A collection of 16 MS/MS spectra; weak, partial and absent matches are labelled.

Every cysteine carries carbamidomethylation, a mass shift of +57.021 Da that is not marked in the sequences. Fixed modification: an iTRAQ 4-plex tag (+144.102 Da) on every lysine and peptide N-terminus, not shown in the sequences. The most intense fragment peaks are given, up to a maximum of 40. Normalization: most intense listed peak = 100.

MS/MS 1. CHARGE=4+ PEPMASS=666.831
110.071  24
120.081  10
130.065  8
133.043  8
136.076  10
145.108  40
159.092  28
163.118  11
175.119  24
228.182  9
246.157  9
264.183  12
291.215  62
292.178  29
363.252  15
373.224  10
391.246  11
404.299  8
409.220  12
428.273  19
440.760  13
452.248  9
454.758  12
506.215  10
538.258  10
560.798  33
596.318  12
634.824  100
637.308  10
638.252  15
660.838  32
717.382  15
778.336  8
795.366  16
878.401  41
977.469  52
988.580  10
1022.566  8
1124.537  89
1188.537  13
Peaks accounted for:
y1 +K 291.215
y2 +H 428.273
b4^2+ 373.224
b5^2+ +Y 454.758
b7^2+ +PN(deam) 560.798
b8^2+ +A 596.318
b9^2+ +E 660.838
b10^2+ +L 717.382
a1 246.157
imm(H) 110.071
imm(C(cam)) 133.043
imm(Y) 136.076
imm(W) 159.092
tag ion 145.108
Likeliest peptide: EAQKYPN(deam)AELAWCQEEHK
Certainty: 85%
Mods: deamidation on N7
Elemental formula: C109[13C]9H178N29[15N]3O36S
Calculated monoisotopic mass: 2663.3015 Da
Taxon: Mus musculus
Measured neutral mass: 2663.295 Da

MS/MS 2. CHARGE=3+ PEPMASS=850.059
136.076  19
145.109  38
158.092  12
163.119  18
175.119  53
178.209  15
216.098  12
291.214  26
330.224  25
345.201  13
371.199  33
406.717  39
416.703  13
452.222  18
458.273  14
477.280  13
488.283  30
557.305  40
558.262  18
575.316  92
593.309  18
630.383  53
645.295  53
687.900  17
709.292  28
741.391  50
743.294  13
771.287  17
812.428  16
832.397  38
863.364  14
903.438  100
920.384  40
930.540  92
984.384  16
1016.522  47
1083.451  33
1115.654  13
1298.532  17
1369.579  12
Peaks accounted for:
y1 +R 175.119
y6 709.292
y8 +GW(diox) 984.384
b3 +LTE 488.283
b4 +S 575.316
b6 +PC 832.397
b7 +A 903.438
b8 +L 1016.522
y1-NH3 158.092
y5-CH4SO 558.262
y6-CH4SO 645.295
y7-CH4SO 863.364
y8-CH4SO 920.384
y9-CH4SO 1083.451
y11-CH4SO 1298.532
y12-CH4SO 1369.579
b4-H2O 557.305
imm(Y) 136.076
tag ion 145.109
Likeliest peptide: LTESPCALVASQYGW(diox)SGNM(ox)ER
Certainty: 40%
Measured neutral mass: 2547.155 Da

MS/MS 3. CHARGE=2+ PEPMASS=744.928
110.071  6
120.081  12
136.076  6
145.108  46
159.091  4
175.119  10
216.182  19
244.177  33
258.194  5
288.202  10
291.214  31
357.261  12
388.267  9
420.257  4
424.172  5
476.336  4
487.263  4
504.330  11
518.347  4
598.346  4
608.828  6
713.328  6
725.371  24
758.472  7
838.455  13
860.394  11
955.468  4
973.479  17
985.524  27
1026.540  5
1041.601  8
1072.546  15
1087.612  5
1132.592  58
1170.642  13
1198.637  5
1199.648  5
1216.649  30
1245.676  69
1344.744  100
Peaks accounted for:
y1 +K 291.214
y4 +PWE(na) 725.371
y5 +L 838.455
y6 +F 985.524
y7 +F 1132.592
y8 +I 1245.676
b1 +V 244.177
b2 +I 357.261
b3 +F 504.330
b8 1198.637
a1 216.182
a3 476.336
a8 1170.642
imm(F) 120.081
imm(W) 159.091
tag ion 145.108
b8 isotope 1199.648
Likeliest peptide: VIFFLPWEK plus a sodium ion in place of a proton (+21.982 Da), site not determined
Certainty: 90%
Taxon: Mus musculus
Measured neutral mass: 1487.841 Da

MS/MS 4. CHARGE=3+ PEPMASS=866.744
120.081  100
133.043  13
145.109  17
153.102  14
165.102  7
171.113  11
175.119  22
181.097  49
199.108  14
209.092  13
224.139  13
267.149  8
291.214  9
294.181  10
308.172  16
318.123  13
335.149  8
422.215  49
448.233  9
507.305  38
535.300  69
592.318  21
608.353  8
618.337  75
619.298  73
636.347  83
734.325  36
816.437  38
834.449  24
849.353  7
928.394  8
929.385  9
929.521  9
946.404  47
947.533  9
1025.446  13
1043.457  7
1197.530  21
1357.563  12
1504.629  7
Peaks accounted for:
y1 +R 175.119
y2 +C 335.149
y3 +L 448.233
y5 +GN 619.298
y6 +D 734.325
y7 +D 849.353
y8 +P 946.404
y9 +P 1043.457
y11 +AT(-h2o) 1197.530
y12 +C 1357.563
y13 +F 1504.629
b1 +Y 308.172
b2 +N 422.215
b3 +L 535.300
b4 +T 636.347
b6 +PT 834.449
b7 +I 947.533
y2-NH3 318.123
y8-H2O 928.394
y8-NH3 929.385
y9-H2O 1025.446
b4-H2O 618.337
b6-H2O 816.437
b7-H2O 929.521
a3 507.305
a4 608.353
internal T(-h2o)P-CO 153.102
internal TP-CO 171.113
internal T(-h2o)P 181.097
internal TP 199.108
imm(F) 120.081
imm(C(cam)) 133.043
tag ion 145.109
Likeliest peptide: YNLTPTIFFCAT(-h2o)PPDDGNLCR
Certainty: 85%
Mods: dehydration on T12
Elemental formula: C113[13C]3H172N29[15N]O34S2
Calculated monoisotopic mass: 2597.2165 Da
Taxon: Mus musculus
Measured neutral mass: 2597.210 Da

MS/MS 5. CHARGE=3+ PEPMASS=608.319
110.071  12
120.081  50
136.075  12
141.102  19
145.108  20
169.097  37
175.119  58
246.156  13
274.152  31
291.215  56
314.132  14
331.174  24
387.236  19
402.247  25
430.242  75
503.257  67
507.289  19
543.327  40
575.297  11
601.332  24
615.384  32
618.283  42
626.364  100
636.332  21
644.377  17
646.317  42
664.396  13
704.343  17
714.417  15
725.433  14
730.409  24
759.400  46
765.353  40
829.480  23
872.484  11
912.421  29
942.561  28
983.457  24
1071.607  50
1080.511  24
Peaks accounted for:
y1 +R 175.119
y4 +QAE 503.257
y5 +N(deam) 618.283
y6 +F 765.353
y7 +F 912.421
y8 +A 983.457
y9 +P 1080.511
b2 +DA 331.174
b3 +V 430.242
b4 +I 543.327
b5 +T 644.377
b5-H2O 626.364
b6-H2O 725.433
a3 402.247
internal PA-CO 141.102
internal PA 169.097
imm(F) 120.081
tag ion 145.108
Likeliest peptide: DAVITVPAFFN(deam)QAER
Certainty: 98%
Mods: deamidation on N11
Elemental formula: C80[13C]3H127N20[15N]O25
Calculated monoisotopic mass: 1821.9383 Da
Taxon: Mus musculus
Measured neutral mass: 1821.935 Da

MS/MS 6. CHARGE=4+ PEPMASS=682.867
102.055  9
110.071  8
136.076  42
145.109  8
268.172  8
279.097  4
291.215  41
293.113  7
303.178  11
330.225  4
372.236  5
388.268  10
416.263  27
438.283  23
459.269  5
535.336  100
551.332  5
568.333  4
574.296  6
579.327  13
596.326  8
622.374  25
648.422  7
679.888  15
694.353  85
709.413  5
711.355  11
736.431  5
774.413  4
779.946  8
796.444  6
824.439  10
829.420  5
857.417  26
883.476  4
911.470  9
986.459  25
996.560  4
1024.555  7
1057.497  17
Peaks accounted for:
y1 +K 291.215
y2 +F 438.283
y3 +P 535.336
y3^2+ 268.172
y4 +I 648.422
y8^2+ 622.374
y9^2+ +N(deam) 679.888
y10^2+ +L 736.431
y11^2+ +S 779.946
b2 +GT 303.178
b3 +I 416.263
b4 +Y 579.327
b5 +D 694.353
b6 +Y 857.417
b7 +E 986.459
b8 +A 1057.497
a3 388.268
a4 551.332
a6 829.420
internal YD 279.097
internal YE 293.113
internal GK 330.225
internal GKE 459.269
internal N(deam)GKE 574.296
internal GKEH 596.326
imm(E) 102.055
imm(H) 110.071
imm(Y) 136.076
tag ion 145.109
Likeliest peptide: GTIYDYEALSLN(deam)GKEHIPFK
Certainty: 99%
Mods: deamidation on N12
Elemental formula: C118[13C]9H194N27[15N]3O36
Calculated monoisotopic mass: 2727.4485 Da
Taxon: Mus musculus
Measured neutral mass: 2727.439 Da

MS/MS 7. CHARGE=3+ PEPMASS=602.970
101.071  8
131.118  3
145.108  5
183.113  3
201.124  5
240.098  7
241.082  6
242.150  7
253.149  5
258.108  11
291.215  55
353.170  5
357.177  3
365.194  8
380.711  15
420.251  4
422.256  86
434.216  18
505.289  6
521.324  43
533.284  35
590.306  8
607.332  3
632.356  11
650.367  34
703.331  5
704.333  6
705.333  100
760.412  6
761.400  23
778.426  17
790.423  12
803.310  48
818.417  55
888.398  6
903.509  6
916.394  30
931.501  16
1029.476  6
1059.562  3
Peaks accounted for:
y1 +K 291.215
y2 +M 422.256
y3 +V 521.324
y4 +E 650.367
y5 +Q 778.426
b2 +GY 365.194
b6 803.310
b7 +L 916.394
b8 +L 1029.476
y4-H2O 632.356
y5-H2O 760.412
y5-NH3 761.400
y5-H2O^2+ 380.711
b3-H3PO4 434.216
b4-H3PO4 533.284
b5-H3PO4 590.306
b6-H3PO4 705.333
b7-H3PO4 818.417
b8-H3PO4 931.501
b9-H3PO4 1059.562
a7 888.398
internal QE-H2O 240.098
internal LQ 242.150
internal QE 258.108
internal QEV 357.177
imm(Q) 101.071
tag ion 145.108
Likeliest peptide: GYS(ph)VGDLLQEVMK
Certainty: 99%
Mods: phosphorylation on S3
Elemental formula: C71[13C]6H128N17[15N]2O26PS
Calculated monoisotopic mass: 1805.8878 Da
Measured neutral mass: 1805.888 Da

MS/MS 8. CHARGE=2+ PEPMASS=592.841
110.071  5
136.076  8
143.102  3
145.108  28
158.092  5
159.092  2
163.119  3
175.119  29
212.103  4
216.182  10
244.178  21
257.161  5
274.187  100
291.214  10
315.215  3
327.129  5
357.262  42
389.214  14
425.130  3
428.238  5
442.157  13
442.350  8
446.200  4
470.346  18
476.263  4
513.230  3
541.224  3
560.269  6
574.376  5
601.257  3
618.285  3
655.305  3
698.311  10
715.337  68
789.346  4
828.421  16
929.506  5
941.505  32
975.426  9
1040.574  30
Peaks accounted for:
y1 +R 175.119
y2 +V 274.187
y3 +D 389.214
y5 +NN(deam) 618.285
y6 +P 715.337
y7 +I 828.421
y8 +L 941.505
b1 +V 244.178
b2 +L 357.262
b3 +I 470.346
y1-NH3 158.092
y2-NH3 257.161
y5-NH3 601.257
y6-NH3 698.311
a1 216.182
a3 442.350
internal PN 212.103
internal PNN(deam) 327.129
internal PNN(deam)D 442.157
internal PNN(deam)DV 541.224
tag ion 145.108
Likeliest peptide: VLIPNN(deam)DVR
Certainty: 95%
Mods: deamidation on N6
Elemental formula: C49[13C]3H89N14[15N]O16
Calculated monoisotopic mass: 1183.6683 Da
Taxon: Mus musculus
Measured neutral mass: 1183.667 Da

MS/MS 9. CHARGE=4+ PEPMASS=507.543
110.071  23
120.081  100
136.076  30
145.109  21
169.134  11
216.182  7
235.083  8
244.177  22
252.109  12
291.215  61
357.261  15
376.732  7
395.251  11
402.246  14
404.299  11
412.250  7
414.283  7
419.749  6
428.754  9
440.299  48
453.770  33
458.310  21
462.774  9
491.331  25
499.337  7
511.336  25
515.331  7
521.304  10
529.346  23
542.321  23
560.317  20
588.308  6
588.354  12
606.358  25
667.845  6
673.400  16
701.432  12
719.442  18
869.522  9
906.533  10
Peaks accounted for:
y1 +K 291.215
y2 +E(-h2o) 402.246
y4 +SA 560.317
y5 +I 673.400
y7 +PV 869.522
b2 +IH 395.251
b3 +F 542.321
b5^2+ +PL 376.732
b6^2+ +A 412.250
b7^2+ +T 462.774
b7-H2O 906.533
b7-H2O^2+ 453.770
imm(H) 110.071
imm(F) 120.081
imm(Y) 136.076
tag ion 145.109
Likeliest peptide: IHFPLATYAPVISAE(-h2o)K
Certainty: 60%
Runners-up: IHFPLATYAPVIS(-h2o)AEK [25%]
The fragments leave the site open.
Measured neutral mass: 2026.143 Da

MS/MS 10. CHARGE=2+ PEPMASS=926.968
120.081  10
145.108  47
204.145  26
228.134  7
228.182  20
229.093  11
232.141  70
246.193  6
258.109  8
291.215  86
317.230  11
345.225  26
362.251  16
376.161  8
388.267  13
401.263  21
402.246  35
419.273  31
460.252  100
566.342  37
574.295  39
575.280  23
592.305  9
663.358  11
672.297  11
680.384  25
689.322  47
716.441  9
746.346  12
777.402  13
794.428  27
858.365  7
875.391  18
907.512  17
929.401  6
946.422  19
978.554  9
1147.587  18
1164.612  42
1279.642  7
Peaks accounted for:
y1 +K 291.215
y2 +Q 419.273
y3 +F 566.342
y4 +N 680.384
y5 +N 794.428
y6 +L 907.512
y7 +A 978.554
y9 +GE 1164.612
y10 +N(deam) 1279.642
b1 +S 232.141
b2 +L 345.225
b3 +D 460.252
b4 +N 574.295
b5 +N(deam) 689.322
b6 +G 746.346
b7 +E 875.391
b8 +A 946.422
y2-H2O 401.263
y2-NH3 402.246
y4-NH3 663.358
y5-NH3 777.402
y9-NH3 1147.587
b5-NH3 672.297
b7-NH3 858.365
b8-NH3 929.401
a1 204.145
a2 317.230
internal LN 228.134
internal NN 229.093
internal GEA 258.109
internal NNF 376.161
imm(F) 120.081
tag ion 145.108
Likeliest peptide: SLDNN(deam)GEALNNFQK
Certainty: 99%
Mods: deamidation on N5
Elemental formula: C73[13C]6H125N21[15N]2O28
Calculated monoisotopic mass: 1851.9206 Da
Taxon: Mus musculus
Measured neutral mass: 1851.921 Da

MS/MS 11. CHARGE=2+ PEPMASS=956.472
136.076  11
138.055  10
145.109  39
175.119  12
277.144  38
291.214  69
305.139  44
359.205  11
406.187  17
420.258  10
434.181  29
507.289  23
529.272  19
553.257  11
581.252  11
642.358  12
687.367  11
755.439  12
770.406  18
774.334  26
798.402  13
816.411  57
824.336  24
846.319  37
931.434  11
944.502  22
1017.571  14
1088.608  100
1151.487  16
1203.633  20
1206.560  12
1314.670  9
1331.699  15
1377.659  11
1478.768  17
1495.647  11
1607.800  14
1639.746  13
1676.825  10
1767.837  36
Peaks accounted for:
y1 +K 291.214
y3 +SE(na) 529.272
y4 +L 642.358
y5 +L 755.439
y7 +YV 1017.571
y8 +A 1088.608
y9 +D 1203.633
y10 +Q 1331.699
y11 +F 1478.768
y12 +E 1607.800
b1 +C 305.139
b2 +E 434.181
b3 +F 581.252
b5 +QD 824.336
y10-NH3 1314.670
a1 277.144
a2 406.187
a3 553.257
imm(Y) 136.076
tag ion 145.109
Likeliest peptide: CEFQDAYVLLSEK plus a sodium ion in place of a proton (+21.982 Da), site not determined
Certainty: 90%
Taxon: Mus musculus
Measured neutral mass: 1910.929 Da

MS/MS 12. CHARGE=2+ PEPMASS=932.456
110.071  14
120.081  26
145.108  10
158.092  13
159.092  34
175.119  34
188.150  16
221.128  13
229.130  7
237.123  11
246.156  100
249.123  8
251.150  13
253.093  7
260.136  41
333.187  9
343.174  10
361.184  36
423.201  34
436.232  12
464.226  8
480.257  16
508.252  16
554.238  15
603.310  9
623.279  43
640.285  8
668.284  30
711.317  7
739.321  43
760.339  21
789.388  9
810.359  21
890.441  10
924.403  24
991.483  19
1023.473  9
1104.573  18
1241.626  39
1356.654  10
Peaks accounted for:
y1 +R 175.119
y2 +A 246.156
y5 +LED 603.310
y6 +W 789.388
y7 +T 890.441
y8 +T 991.483
y9 +L 1104.573
y10 +H 1241.626
y11 +N(deam) 1356.654
b1 +D 260.136
b2 +T 361.184
b3 +F 508.252
b4 +N(deam) 623.279
b5 +H 760.339
y1-NH3 158.092
y2-NH3 229.130
b2-H2O 343.174
a2 333.187
a3 480.257
internal TF-CO 221.128
internal TF 249.123
internal HL 251.150
internal N(deam)H 253.093
imm(H) 110.071
imm(F) 120.081
imm(W) 159.092
tag ion 145.108
Likeliest peptide: DTFN(deam)HLTTWLEDAR
Certainty: 99%
Mods: deamidation on N4
Elemental formula: C80[13C]3H122N21[15N]O27
Calculated monoisotopic mass: 1862.8921 Da
Taxon: Mus musculus
Measured neutral mass: 1862.897 Da

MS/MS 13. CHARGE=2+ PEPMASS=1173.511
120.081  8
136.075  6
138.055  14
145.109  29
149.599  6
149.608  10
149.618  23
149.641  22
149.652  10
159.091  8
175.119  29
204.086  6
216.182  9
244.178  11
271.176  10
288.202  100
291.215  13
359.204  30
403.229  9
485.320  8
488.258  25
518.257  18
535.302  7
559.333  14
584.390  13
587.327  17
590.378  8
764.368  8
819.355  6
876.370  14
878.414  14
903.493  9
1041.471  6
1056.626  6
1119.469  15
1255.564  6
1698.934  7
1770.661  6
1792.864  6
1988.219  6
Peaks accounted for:
y1 +R 175.119
y2 +L 288.202
y3 +D 403.229
y4 +D 518.257
y7 +GED 819.355
y8 +G 876.370
y10 +GW 1119.469
b1 +V 244.178
b2 +N(deam) 359.204
b6 764.368
b7 +N 878.414
b8 +Y 1041.471
y2-NH3 271.176
a1 216.182
imm(F) 120.081
imm(Y) 136.075
imm(W) 159.091
tag ion 145.109
Likeliest peptide: VN(deam)GFSNNYWGWGGEDDDLR
Certainty: 98%
Mods: deamidation on N2
Elemental formula: C101[13C]3H140N27[15N]O35
Calculated monoisotopic mass: 2345.0107 Da
Taxon: Mus musculus
Measured neutral mass: 2345.007 Da

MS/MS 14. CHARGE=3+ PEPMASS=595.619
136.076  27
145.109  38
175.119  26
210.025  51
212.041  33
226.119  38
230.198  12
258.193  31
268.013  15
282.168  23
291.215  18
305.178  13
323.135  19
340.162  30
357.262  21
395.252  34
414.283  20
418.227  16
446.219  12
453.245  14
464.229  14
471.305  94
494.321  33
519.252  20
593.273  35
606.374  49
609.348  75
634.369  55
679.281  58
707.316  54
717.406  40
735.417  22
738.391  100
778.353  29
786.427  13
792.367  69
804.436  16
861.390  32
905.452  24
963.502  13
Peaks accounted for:
y1 +R 175.119
y4 +NTE 519.252
y5 +C 679.281
y6 +L 792.367
y7 +I 905.452
b3 +MST 464.229
b4 +E 593.273
b5 +N 707.316
b6 +A 778.353
b3-H2O 446.219
b7-H2O 861.390
tag ion 145.109
Likeliest peptide: MSTENATILCNTER with an M+1 precursor
Certainty: 99%
Mods: only the fixed ones
Elemental formula: C68[13C]3H122N21[15N]O27S2
Calculated monoisotopic mass: 1782.8362 Da
Taxon: Mus musculus
Measured neutral mass: 1783.835 Da (M+1 peak)

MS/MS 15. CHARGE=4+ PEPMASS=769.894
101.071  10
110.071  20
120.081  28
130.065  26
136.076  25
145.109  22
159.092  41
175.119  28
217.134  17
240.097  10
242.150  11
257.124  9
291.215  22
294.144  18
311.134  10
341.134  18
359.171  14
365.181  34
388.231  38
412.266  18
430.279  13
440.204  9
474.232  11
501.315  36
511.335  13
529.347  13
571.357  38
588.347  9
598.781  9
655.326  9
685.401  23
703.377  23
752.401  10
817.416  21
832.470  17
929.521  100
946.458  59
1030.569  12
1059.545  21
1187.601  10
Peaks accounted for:
y1 +R 175.119
y5 571.357
y6 +N 685.401
y7 +F 832.470
y8 +P 929.521
y9 +T 1030.569
b3 +SGV 388.231
b4 +I 501.315
b5 +S 588.347
b6 +D 703.377
b7 +N 817.416
b8 +E 946.458
b9 +L 1059.545
b10 +Q 1187.601
internal LQ 242.150
internal QQ 257.124
internal PFN 359.171
imm(Q) 101.071
imm(F) 120.081
imm(W) 159.092
tag ion 145.109
Likeliest peptide: SGVISDNELQQALSN(deam)GTWTPFNPVTVR with an M+1 precursor
Certainty: 80%
Measured neutral mass: 3075.547 Da (M+1 peak)

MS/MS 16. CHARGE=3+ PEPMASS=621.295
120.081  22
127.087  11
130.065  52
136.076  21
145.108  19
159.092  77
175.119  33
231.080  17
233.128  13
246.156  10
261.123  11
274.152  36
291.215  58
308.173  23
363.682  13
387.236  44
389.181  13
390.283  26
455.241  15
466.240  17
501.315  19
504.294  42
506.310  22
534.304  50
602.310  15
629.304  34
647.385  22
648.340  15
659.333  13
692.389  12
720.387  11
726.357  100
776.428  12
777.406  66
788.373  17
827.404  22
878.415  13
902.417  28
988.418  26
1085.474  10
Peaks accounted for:
y1 +R 175.119
y3 +QY 466.240
y4 +Y 629.304
y5 +P 726.357
y5^2+ 363.682
y6 +T 827.404
b1 +E 274.152
b2 +I 387.236
b3 +F 534.304
b4 +W 720.387
b5 +G 777.406
a1 246.156
a3 506.310
a4 692.389
internal PY-CO 233.128
internal PY 261.123
internal PYQ 389.181
imm(F) 120.081
imm(Y) 136.076
imm(W) 159.092
tag ion 145.108
Likeliest peptide: EIFWGPCTPYQYR with an M+1 precursor
Certainty: 25%
Measured neutral mass: 1860.863 Da (M+1 peak)

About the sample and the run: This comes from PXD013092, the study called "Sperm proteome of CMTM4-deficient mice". The sample analysed here came from Mus musculus. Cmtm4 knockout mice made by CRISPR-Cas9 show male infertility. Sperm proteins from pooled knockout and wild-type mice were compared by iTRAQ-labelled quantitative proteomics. Sample conditions: material: sperm; itraq mix: Cmtm4 knockout and wild type. Enzymatic digestion was performed using trypsin. The instrument used was Q Exactive.